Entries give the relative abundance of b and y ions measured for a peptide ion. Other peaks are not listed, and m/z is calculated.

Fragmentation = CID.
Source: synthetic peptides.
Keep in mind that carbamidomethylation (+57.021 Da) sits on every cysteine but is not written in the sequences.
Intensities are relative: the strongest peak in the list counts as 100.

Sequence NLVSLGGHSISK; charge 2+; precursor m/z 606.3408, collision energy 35
228.134	14	b2
234.145	5	y2
327.203	28	b3
347.229	3	y3
399.727	2	y8++
414.235	4	b4
434.261	10	y4
443.243	3	y9++
492.777	46	y10++
527.319	4	b5
533.288	2	b11++
549.319	6	y11++
571.320	5	y5
584.340	3	b6
628.341	12	y6
685.363	50	y7
778.421	8	b8
798.447	19	y8
865.453	5	b9
885.479	100	y9
978.537	11	b10
984.547	41	y10
1065.569	7	b11

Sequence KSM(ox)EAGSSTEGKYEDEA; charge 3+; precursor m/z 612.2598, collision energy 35
334.124	3	y3
397.671	1	b8++
448.195	3	b9++
463.167	2	y4
470.698	2	y8++
492.212	1	b4
512.716	25	b10++
521.222	3	y9++
541.227	4	b11++
563.249	3	b5
564.738	3	y10++
605.274	3	b12++
626.230	2	y5
672.284	1	y13++
686.806	10	b13++
707.303	4	b7
736.805	1	y14++
751.327	38	b14++
754.325	4	y6
794.335	6	b8
808.841	41	b15++
810.323	9	y15++
811.347	15	y7
853.839	8	y16++
873.362	100	b16++
895.383	3	b9
940.389	4	y8
1024.425	1	b10

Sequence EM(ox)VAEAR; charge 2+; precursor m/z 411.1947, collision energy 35
175.119	8	y1
246.156	100	y2
273.156	3	y5++
277.085	6	b2
346.673	4	y6++
375.199	67	y3
376.154	17	b3
446.236	75	y4
447.191	13	b4
545.304	51	y5
576.233	10	b5

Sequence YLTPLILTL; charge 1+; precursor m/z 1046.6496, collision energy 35
378.202	2	b3
459.318	4	y4
475.255	18	b4
572.402	7	y5
588.339	57	b5
669.455	52	y6
701.423	100	b6
770.502	18	y7
814.507	48	b7
915.555	90	b8

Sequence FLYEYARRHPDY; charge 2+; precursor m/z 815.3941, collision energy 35
394.161	3	y3
457.733	1	y7++
531.220	1	y4
539.265	5	y8++
550.288	2	b8++
618.817	5	b9++
667.344	2	b10++
687.321	2	y5
716.329	5	b5
724.857	100	b11++
943.467	2	b7
1099.568	4	b8

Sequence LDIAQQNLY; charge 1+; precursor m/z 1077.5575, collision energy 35
537.267	4	y4
541.298	5	b5
665.325	6	y5
669.357	12	b6
736.362	4	y6
783.400	18	b7
849.446	4	y7
896.484	100	b8

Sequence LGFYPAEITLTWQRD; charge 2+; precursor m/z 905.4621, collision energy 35
290.146	4	y2
318.181	7	b3
418.204	7	y3
481.245	8	b4
578.297	3	b5
604.284	30	y4
649.334	6	b6
665.344	24	y11++
705.331	45	y5
746.875	39	y12++
778.377	10	b7
818.416	18	y6
820.409	9	y13++
838.943	32	b14++
848.920	9	y14++
891.461	15	b8
919.463	38	y7
992.509	6	b9
1032.547	20	y8
1105.593	14	b10
1161.590	12	y9
1206.641	9	b11
1232.627	6	y10
1329.680	100	y11
1392.720	2	b12
1492.743	3	y12
1520.778	3	b13

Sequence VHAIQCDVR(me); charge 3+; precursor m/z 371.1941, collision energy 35
189.135	14	y1
202.119	3	y3++
211.132	1	b4++
237.135	4	b2
275.161	99	b5++
282.134	29	y4++
288.203	43	y2
308.172	7	b3
346.163	40	y5++
355.176	50	b6++
403.230	85	y3
412.690	28	b7++
421.256	37	b4
438.224	17	y7++
462.224	5	b8++
506.753	1	y8++
549.314	21	b5
563.261	100	y4

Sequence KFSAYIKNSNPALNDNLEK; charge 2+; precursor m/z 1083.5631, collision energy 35
389.239	3	y3
434.240	2	b4
503.282	30	y4
564.288	2	y10++
597.303	11	b5
607.804	2	y11++
618.309	9	y5
664.826	2	y12++
710.387	44	b6
717.891	2	b13++
728.873	4	y13++
732.352	31	y6
785.415	2	y14++
832.426	4	b15++
838.482	32	b7
845.436	21	y7
866.947	3	y15++
889.447	6	b16++
902.465	5	y16++
916.473	8	y8
945.981	44	y17++
952.525	8	b8
1010.510	62	b18++
1013.526	100	y9
1019.516	78	y18++
1039.557	17	b9
1127.569	22	y10
1153.600	73	b10
1214.601	36	y11
1250.653	4	b11
1321.690	17	b12
1328.644	76	y12
1434.774	34	b13
1456.739	60	y13
1548.817	11	b14
1569.823	22	y14
1663.844	35	b15
1732.886	8	y15
1777.887	4	b16
1803.924	3	y16
1890.971	4	b17

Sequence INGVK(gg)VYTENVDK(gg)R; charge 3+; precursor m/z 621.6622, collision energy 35
209.132	1	y2++
228.134	9	b2
266.646	3	y3++
285.156	7	b3
313.685	4	b5++
316.180	2	y4++
373.201	6	y5++
384.224	5	b4
417.257	64	y2
437.723	3	y6++
444.751	2	b7++
488.246	13	y7++
495.274	4	b8++
532.284	43	y3
569.778	16	y8++
631.352	10	y4
666.351	9	b11++
723.865	21	b12++
725.430	12	b6
740.381	66	y10++
745.395	18	y5
789.915	12	y11++
818.426	100	y12++
844.934	2	b13++
874.438	6	y6
875.448	35	y13++
888.494	6	b7
975.485	7	y7
989.541	2	b8
1118.584	3	b9
1138.549	1	y8
1237.617	1	y9

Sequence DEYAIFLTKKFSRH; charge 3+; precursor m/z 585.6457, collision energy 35
245.077	10	b2
399.210	2	y3
408.140	5	b3
452.262	5	y7++
479.177	6	b4
508.804	6	y8++
541.282	4	b9++
546.278	10	y4
638.880	31	y10++
674.373	59	y5
678.864	3	b11++
739.330	1	b6
755.930	100	y12++
800.430	3	b13++
820.451	1	y13++

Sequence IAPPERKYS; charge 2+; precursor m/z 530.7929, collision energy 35
390.206	2	y6++
438.732	100	y7++
474.251	5	y8++
478.272	3	b8++
779.405	3	y6
876.457	5	y7

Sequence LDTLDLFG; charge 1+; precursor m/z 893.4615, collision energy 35
330.166	3	b3
443.250	3	b4
558.277	12	b5
665.350	2	y6
671.361	49	b6
780.377	1	y7
818.429	100	b7

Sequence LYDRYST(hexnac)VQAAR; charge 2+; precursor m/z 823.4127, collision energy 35
317.193	2	y3
392.182	2	b3
445.252	4	y4
544.320	5	y5
548.283	8	b4
549.775	3	y8++
627.826	100	y9++
685.339	8	y10++
700.838	5	b10++
711.346	2	b5
766.871	3	y11++
935.479	5	y7
1098.543	17	y8
1102.505	1	b7
1201.573	2	b8
1329.632	3	b9
1400.669	5	b10
1471.706	18	b11